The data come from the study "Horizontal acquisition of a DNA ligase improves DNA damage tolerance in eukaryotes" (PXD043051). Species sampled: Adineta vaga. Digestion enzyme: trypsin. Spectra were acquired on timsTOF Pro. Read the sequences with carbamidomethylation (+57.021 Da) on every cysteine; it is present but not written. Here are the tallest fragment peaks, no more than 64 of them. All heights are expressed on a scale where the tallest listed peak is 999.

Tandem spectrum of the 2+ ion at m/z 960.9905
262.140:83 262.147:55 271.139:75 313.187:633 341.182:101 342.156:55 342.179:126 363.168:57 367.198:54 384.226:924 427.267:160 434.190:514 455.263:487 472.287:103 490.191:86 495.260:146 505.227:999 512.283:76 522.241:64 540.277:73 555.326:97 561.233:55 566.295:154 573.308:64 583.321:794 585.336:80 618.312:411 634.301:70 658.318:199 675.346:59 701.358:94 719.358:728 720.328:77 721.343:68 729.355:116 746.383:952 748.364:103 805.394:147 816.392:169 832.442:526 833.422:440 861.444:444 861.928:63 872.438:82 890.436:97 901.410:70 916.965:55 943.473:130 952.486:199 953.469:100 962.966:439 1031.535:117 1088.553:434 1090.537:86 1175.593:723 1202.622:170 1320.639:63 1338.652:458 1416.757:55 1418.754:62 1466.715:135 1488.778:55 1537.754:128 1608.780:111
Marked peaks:
262.140,y2+ +DK
618.312,y6+
719.358,y7+ +T
832.442,y8+ +L
1031.535,y10+ +AQ
1088.553,y11+ +G
1175.593,y12+ +S
1338.652,y13+ +Y
1466.715,y14+ +Q
1537.754,y15+ +A
1608.780,y16+ +A
861.444,y17++ +I
313.187,b3+ +AQI
384.226,b4+ +A
455.263,b5+ +A
583.321,b6+ +Q
746.383,b7+ +Y
833.422,b8+ +S
890.436,b9+ +G
1202.622,b12+ +AQL
701.358,y7-H2O+
1320.639,y13-H2O+
916.965,y18-NH3++
367.198,b4-NH3+
566.295,b6-NH3+
729.355,b7-NH3+
816.392,b8-NH3+
872.438,b9-H2O+
943.473,b10-H2O+
427.267,a5+
555.326,a6+
952.486,precursor-NH3++
271.139,int(AAQ)
363.168,int(AQY)
Top candidate: AQIAAQYSGAQLTVAGEDK - 99%
Mods: none | Intensity explained: 71% | Bond coverage: 12 of 18 | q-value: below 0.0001 | Observed mass: 1919.966 Da | Order not shown by the fragments: A1-Q2, A10-Q11, V14-E17, D18-K19